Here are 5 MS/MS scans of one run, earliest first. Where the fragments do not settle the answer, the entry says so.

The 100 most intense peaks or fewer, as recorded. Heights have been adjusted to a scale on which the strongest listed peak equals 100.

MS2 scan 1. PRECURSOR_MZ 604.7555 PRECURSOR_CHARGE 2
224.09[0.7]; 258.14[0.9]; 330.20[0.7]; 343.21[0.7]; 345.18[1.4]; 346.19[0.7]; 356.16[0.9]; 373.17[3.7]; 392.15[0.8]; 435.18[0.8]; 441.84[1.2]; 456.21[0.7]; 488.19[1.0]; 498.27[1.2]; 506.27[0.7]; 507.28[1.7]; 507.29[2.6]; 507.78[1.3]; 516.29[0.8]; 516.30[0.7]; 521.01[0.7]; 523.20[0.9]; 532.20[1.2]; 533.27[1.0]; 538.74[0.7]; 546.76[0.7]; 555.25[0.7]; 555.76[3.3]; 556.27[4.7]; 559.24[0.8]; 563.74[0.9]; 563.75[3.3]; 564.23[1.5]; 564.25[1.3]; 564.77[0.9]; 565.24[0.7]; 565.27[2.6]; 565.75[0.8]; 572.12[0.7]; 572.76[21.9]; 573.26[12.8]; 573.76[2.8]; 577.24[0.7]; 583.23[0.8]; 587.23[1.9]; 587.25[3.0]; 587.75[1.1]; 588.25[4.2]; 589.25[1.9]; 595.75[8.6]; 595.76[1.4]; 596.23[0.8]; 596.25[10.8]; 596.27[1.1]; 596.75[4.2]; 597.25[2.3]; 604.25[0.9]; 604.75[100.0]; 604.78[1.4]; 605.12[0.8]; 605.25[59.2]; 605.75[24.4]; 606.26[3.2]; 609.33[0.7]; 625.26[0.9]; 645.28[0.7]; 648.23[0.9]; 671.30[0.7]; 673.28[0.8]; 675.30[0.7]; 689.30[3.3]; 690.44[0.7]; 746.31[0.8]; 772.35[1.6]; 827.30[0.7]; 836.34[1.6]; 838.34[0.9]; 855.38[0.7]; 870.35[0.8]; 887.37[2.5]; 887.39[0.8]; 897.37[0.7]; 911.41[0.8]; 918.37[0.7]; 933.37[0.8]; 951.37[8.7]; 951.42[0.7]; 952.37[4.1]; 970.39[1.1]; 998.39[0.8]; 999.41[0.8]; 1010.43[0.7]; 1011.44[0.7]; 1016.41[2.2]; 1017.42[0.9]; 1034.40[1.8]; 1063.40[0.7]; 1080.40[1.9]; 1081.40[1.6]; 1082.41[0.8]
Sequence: KEDM[+15.9949]TY[+79.9663]AVR
How sure: confident
Matched peaks: 258.14: b2, 345.18: a3, 373.17: b3, 456.21: b4-CH4SO, 532.20: y8-NH3++, 555.76: precursor-H3PO4++, 572.76: precursor-CH4SO++, 573.26: precursor-CH4SO++ M+1, 573.76: precursor-CH4SO++ M+2, 588.25: y4, 589.25: y4 M+1, 595.75: precursor-H2O++, 596.25: precursor-NH3++, 596.75: precursor-NH3++ M+1, 597.25: precursor-NH3++ M+2, 604.75: precursor++, 605.25: precursor++ M+1, 605.75: precursor++ M+2, 606.26: precursor++ M+3, 671.30: y5-H2O, 689.30: y5, 836.34: y6, 887.37: y7-CH4SO, 933.37: y7-H2O, 951.37: y7, 952.37: y7 M+1, 970.39: b8-CH4SO, 1016.41: y8-CH4SO, 1034.40: b8, 1063.40: y8-NH3, 1080.40: y8, 1081.40: y8 M+1, 1082.41: y8 M+2

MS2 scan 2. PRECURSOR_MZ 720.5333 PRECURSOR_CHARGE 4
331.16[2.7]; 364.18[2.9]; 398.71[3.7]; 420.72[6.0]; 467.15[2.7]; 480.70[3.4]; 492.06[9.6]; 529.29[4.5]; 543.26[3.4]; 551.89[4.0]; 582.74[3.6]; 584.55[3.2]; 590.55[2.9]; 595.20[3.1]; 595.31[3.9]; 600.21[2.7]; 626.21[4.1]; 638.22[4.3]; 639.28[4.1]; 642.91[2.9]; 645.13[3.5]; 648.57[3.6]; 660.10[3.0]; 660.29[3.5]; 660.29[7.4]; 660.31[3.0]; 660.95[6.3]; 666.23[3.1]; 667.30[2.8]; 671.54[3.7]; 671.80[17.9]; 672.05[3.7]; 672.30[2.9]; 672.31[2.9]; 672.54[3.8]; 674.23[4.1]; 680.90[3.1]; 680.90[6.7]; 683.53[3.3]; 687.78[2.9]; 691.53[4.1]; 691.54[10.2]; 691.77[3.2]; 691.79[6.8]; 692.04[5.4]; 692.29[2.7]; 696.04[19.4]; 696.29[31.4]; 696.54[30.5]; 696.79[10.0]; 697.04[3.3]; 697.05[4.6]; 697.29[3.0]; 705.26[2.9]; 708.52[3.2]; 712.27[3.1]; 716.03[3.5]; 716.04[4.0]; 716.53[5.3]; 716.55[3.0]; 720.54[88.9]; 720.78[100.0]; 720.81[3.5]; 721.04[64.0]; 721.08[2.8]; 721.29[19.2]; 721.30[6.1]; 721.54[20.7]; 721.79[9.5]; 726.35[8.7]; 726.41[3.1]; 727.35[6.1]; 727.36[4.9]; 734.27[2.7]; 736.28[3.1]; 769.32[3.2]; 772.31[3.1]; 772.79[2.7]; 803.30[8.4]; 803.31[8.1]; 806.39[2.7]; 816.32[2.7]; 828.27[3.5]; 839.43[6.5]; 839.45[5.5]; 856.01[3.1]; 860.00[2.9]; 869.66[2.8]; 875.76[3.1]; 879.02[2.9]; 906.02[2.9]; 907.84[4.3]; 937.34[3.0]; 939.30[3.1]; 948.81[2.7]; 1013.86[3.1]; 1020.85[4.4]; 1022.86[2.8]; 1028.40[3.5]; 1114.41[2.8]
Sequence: KSDGAC[+57.0215]DS[+79.9663]PSSDKENSS[+79.9663]QIAQDHQK
How sure: doubtful
Close rivals: KSDGAC[+57.0215]DS[+79.9663]PSSDKENS[+79.9663]SQIAQDHQK - doubtful; KSDGAC[+57.0215]DS[+79.9663]PSS[+79.9663]DKENSSQIAQDHQK - doubtful; KSDGAC[+57.0215]DS[+79.9663]PS[+79.9663]SDKENSSQIAQDHQK - doubtful
Matched peaks, assuming the first: 331.16: b3, 638.22: b17+++, 660.29: y17+++, 680.90: b18+++, 696.04: precursor-H3PO4++++, 696.29: precursor-H3PO4++++ M+1, 696.54: precursor-H3PO4++++ M+2, 696.79: precursor-H3PO4++++ M+3, 716.03: precursor-H2O++++, 720.54: precursor++++, 720.78: precursor++++ M+1, 721.04: precursor++++ M+2, 721.29: precursor++++ M+3, 726.35: y6, 727.35: y6 M+1, 734.27: b7, 772.79: b14++, 803.30: b8-H3PO4, 839.43: y7, 907.84: b17-H3PO4++, 1020.85: b18++, 1028.40: b19-H3PO4++

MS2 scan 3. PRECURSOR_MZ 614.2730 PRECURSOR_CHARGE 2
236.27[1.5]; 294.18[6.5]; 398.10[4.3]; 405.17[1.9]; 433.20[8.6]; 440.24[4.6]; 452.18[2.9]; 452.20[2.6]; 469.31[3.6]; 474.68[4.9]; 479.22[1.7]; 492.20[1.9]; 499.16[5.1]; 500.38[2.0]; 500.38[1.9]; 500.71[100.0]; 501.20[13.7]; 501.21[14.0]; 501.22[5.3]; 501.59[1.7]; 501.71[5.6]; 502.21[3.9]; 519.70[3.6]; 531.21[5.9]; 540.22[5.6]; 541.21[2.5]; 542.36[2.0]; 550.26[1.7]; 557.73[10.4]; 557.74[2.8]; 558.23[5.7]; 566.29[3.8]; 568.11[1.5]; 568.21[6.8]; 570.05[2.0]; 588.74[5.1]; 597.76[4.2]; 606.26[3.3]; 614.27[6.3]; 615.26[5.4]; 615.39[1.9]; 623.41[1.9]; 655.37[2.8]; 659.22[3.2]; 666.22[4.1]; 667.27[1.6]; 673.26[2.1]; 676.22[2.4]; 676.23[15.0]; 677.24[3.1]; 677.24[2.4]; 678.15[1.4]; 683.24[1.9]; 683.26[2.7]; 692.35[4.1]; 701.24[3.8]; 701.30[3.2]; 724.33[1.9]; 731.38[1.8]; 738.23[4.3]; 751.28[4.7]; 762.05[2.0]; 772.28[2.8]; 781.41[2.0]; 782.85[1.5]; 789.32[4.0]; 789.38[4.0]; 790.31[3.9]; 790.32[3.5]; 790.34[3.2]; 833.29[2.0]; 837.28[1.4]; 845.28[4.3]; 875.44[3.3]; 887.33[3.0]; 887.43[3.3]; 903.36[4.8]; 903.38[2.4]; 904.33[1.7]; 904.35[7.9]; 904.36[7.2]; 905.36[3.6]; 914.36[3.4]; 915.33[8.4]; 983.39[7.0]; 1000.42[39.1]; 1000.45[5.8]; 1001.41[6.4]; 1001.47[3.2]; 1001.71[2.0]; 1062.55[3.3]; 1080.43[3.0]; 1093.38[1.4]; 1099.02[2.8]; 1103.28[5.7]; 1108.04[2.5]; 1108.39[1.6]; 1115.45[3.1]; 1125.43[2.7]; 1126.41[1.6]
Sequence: LNPNLY[+79.9663]DNGK
How sure: confident
Matched peaks: 433.20: y4, 452.18: y7++, 492.20: y8-NH3++, 500.71: y8++, 501.21: y8++ M+1, 501.71: y8++ M+2, 557.73: y9++, 558.23: y9++ M+1, 568.21: int(PNLY[+79.9663]), 614.27: precursor++, 676.23: y5, 677.24: y5 M+1, 683.24: int(PNLY[+79.9663]D), 772.28: y6-NH3, 789.32: y6, 790.32: y6 M+1, 903.36: y7, 983.39: y8-NH3, 1000.42: y8, 1001.41: y8 M+1

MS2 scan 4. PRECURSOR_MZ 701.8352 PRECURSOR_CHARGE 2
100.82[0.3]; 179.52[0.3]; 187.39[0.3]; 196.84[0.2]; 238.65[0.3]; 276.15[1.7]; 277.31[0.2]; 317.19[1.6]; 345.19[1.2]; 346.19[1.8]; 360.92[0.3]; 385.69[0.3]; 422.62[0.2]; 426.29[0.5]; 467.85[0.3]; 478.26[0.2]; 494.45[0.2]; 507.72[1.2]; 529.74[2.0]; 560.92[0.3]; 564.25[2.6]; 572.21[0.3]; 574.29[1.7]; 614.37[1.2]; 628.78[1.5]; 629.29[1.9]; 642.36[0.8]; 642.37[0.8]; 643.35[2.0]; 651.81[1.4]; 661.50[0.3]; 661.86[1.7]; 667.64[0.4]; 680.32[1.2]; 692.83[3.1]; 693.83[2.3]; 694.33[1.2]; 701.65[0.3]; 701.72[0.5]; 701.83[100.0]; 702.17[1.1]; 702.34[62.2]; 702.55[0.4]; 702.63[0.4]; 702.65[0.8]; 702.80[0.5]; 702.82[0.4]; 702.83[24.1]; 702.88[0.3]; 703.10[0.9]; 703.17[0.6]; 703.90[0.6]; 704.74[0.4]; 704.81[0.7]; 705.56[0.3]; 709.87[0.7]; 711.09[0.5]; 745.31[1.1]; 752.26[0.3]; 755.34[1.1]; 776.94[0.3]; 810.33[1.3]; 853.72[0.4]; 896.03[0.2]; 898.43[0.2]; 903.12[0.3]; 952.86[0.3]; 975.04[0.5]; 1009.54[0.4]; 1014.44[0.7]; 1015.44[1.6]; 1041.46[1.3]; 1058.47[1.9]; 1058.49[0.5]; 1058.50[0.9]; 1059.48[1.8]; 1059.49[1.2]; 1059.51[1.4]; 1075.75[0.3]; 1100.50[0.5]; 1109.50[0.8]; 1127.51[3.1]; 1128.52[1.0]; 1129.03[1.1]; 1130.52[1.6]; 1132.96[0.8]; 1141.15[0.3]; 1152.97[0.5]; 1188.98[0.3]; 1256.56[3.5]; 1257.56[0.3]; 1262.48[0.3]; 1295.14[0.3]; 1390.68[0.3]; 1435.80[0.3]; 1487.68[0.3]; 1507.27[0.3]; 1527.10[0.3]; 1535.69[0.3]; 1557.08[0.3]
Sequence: TSRPSIY[+79.9663]ELEK
How sure: fairly confident
Matched peaks: 276.15: y2, 317.19: a3, 345.19: b3, 507.72: b8++, 529.74: y8++, 564.25: b9++, 628.78: b10++, 629.29: b10++ M+1, 642.36: b6, 692.83: precursor-H2O++, 701.83: precursor++, 702.34: precursor++ M+1, 1014.44: b8, 1041.46: y8-NH3, 1058.49: y8, 1109.50: b9-H2O, 1127.51: b9, 1128.52: b9 M+1, 1256.56: b10, 1257.56: b10 M+1

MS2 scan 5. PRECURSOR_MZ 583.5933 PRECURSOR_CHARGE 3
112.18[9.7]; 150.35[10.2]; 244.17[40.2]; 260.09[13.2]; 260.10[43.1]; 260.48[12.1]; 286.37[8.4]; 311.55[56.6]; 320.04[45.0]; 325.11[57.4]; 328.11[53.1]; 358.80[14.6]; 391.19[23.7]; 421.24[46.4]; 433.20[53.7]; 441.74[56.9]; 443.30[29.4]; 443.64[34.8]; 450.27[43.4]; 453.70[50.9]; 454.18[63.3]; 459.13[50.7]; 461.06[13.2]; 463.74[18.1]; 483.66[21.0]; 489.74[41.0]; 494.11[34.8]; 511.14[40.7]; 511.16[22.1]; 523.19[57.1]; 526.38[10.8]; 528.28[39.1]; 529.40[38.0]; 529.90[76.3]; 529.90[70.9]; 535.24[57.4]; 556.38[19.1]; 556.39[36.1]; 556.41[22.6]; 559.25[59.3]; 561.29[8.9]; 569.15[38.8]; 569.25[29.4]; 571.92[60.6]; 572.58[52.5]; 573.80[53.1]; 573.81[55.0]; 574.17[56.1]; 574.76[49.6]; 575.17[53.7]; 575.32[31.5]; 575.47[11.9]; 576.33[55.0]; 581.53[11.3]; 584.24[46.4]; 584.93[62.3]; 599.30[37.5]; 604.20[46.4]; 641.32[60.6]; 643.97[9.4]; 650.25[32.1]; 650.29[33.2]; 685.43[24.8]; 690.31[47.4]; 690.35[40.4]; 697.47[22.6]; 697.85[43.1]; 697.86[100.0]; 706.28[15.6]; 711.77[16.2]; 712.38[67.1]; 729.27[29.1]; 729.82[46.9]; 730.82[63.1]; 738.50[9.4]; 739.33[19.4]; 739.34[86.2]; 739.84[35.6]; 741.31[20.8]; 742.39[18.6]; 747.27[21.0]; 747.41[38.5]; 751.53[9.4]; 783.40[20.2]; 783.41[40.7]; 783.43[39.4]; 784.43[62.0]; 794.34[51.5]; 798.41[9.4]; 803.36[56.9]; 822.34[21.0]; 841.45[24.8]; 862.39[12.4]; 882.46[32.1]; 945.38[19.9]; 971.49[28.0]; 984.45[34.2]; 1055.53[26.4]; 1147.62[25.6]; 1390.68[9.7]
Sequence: GSQSY[+79.9663]YTVAHAISER
How sure: tentative
Close rivals: GSQSYY[+79.9663]TVAHAISER - doubtful; GSQS[+79.9663]YYTVAHAISER - doubtful; GS[+79.9663]QSYYTVAHAISER - doubtful
Matched peaks, assuming the first: 391.19: y3, 441.74: y8++, 573.80: y10++, 575.32: y5, 712.38: y6, 729.82: y12-H2O++, 783.41: y7, 794.34: y13-NH3++, 882.46: y8

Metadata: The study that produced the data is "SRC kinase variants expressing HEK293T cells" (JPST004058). Taxon: Homo sapiens. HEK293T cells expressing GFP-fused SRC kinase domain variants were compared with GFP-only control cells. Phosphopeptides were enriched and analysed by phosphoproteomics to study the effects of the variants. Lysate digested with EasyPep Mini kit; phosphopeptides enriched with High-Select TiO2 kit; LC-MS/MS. Recorded for this sample: strain: HEK293T; material: cell lysate; extract: TiO2 phosphopeptide enrichment. enzyme=trypsin.